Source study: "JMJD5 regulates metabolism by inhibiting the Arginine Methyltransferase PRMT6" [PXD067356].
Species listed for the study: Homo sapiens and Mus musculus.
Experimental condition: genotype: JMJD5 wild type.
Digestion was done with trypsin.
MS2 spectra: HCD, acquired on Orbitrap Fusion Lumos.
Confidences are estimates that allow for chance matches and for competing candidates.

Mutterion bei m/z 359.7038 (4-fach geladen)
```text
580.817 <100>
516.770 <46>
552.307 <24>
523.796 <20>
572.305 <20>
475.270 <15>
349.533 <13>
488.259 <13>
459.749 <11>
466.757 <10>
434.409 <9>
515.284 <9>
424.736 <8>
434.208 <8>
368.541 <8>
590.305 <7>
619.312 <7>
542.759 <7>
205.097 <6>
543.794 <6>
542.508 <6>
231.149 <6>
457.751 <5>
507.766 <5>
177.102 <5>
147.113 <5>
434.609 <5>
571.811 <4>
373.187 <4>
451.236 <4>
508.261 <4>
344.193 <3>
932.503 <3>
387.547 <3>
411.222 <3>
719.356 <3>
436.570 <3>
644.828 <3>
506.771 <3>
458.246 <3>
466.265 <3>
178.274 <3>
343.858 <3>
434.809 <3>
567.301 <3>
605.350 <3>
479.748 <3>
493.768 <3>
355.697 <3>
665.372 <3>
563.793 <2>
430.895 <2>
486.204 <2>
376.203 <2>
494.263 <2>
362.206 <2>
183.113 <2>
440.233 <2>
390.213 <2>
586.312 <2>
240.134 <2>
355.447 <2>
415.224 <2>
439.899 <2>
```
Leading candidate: KFGGPGARARYQK
Estimated probability: 99%
Elemental formula: C64H102N22O16; Calculated mass: 1434.7844 Da; Precursor error: +1.2 ppm; Cleavages seen: 7 of 12; Measured neutral mass: 1434.786 Da
Peak labels: 147.113 y1, 177.102 FG-CO internal, 205.097 FG internal, 349.533 y9+++, 355.447 precursor-NH3++++, 355.697 precursor-NH3++++ M+1, 368.541 y10+++, 373.187 b4-NH3, 387.547 y11+++, 390.213 b4, 436.570 y12+++, 466.757 y8-NH3++, 475.270 y8++, 515.284 y9-NH3++, 523.796 y9++, 543.794 y10-NH3++, 552.307 y10++, 580.817 y11++, 665.372 y5, 932.503 y8-NH3